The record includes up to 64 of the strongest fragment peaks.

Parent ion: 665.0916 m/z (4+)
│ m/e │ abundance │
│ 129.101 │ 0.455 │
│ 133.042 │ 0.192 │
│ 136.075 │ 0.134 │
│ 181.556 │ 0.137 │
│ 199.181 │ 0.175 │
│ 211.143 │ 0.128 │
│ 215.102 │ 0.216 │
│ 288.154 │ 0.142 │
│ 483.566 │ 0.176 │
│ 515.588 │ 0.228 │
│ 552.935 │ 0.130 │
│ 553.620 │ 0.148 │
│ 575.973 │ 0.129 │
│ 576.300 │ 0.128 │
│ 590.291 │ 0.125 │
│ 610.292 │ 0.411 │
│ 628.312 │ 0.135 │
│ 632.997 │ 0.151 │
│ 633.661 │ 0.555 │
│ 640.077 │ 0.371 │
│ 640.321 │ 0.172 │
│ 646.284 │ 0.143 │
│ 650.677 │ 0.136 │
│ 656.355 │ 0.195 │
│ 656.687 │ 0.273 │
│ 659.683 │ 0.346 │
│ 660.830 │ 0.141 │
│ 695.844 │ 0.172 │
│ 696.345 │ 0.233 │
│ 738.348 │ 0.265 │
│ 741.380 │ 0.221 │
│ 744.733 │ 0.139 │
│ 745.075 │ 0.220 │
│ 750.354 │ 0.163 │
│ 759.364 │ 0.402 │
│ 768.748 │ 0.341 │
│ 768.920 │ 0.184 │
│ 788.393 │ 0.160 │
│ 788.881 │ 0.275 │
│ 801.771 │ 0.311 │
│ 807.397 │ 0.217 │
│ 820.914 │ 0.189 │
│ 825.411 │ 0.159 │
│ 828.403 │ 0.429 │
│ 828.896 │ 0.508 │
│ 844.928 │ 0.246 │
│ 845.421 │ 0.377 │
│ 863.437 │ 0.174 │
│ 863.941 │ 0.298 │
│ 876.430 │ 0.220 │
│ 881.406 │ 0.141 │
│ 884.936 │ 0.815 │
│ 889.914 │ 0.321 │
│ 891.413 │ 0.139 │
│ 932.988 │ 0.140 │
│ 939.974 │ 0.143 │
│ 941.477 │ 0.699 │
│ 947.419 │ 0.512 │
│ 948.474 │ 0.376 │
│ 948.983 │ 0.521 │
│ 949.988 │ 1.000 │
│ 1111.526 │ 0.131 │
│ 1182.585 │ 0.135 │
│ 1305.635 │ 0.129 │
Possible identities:
#1 TPC(cam)SSLLPLLNAHAATSGKQSNFSR: good
Formula: C113H185N35O37S; Intensity explained: 32%; Backbone bonds with an ion: 9 of 24; Organism: Homo sapiens; Neutral mass: 2656.337 Da; Order taken from the database: T1-L6, P8-L9, N11-A12, H13-A14, A15-K19, S21-S24
Peak identities:
ion	m/z
immonium C(cam)	133.042
int SSL	288.154
y5	610.292
y18^3	633.661
b6	646.284
prec-17^4	660.830
y13^2	695.844
y13^2 M+1	696.345
y6	738.348
b7	759.364
y15^2	788.393
b24^3	828.403
y16^2	844.928
y18-17^2	941.477
y18^2	949.988
y11	1182.585

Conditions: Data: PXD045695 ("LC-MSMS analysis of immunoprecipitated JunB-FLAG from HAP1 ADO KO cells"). The origin of the sample is Homo sapiens. The study asks whether N-terminal cysteine proteins are acetylated by NatA or oxidised by the oxygen-sensing enzyme ADO. Here, FLAG-tagged JunB was immunoprecipitated from ADO knockout HAP1 cells treated with control siRNA or siRNA against NAA10 or NAA20, with two biological replicates each. The JunB N-terminal acetylation status was then determined by LC-MS/MS. The sample: strain: HAP1; material: cells; genotype: ADO knockout, transfected with JUNB-FLAG plasmid; health: chronic myelogenous leukemia derived cell line; treatment: non-targeting control siRNA; dose: 25 nM siRNA; medium: IMDM; extract: JUNB-FLAG immunoprecipitation (Flag-Trap), Arg-C digest. Mass spectrometer: Orbitrap Eclipse. Fragmentation method: HCD.